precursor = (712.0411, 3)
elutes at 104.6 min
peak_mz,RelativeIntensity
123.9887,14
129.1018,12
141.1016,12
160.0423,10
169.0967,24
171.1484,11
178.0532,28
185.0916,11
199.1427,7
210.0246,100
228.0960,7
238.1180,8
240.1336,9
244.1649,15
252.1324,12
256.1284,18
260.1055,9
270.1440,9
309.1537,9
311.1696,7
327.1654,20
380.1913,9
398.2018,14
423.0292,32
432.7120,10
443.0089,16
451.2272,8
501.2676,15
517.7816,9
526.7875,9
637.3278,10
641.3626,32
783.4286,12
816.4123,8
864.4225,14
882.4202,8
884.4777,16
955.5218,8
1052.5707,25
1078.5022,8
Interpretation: SPAAPAAASASLSPATAAPQTAPK, 90%
Modifications: none | Formula: C92H152N26O32 | Theoretical neutral mass: 2133.1066 Da | Share of listed intensity explained: 47% | Cleavages seen: 11 of 23 | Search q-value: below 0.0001 | Protein match: Nascent polypeptide-associated complex subunit alpha, muscle-specific form (Naca, P70670) | Position in protein: 1647-1670 | Species: Mus musculus | Residues whose order the peaks leave open: S1-P2, P5-A8, S9-S11, L12-S13, P19-A22, P23-K24
Fragment ions: 244.1649 [y2], 641.3626 [y6], 783.4286 [y8], 884.4777 [y9], 955.5218 [y10], 1052.5707 [y11], 526.7875 [y11++], 185.0916 [b2], 256.1284 [b3], 327.1654 [b4], 637.3278 [b8], 882.4202 [b11], 129.1018 [y1-H2O], 517.7816 [y11-H2O++], 238.1180 [b3-H2O], 309.1537 [b4-H2O], 864.4225 [b11-H2O], 240.1336 [int(PAA)], 252.1324 [int(PAT-H2O)], 270.1440 [int(PAT)], 311.1696 [int(AAPA)], 398.2018 [int(APQT)]

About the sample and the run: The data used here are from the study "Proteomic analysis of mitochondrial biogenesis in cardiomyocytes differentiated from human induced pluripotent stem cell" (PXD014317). The study covers Homo sapiens and Mus musculus. Experimental condition: material: heart; time: adult (90 days); extract: mitochondria-enriched protein extract. The digest was prepared with trypsin. Acquisition instrument: Q Exactive.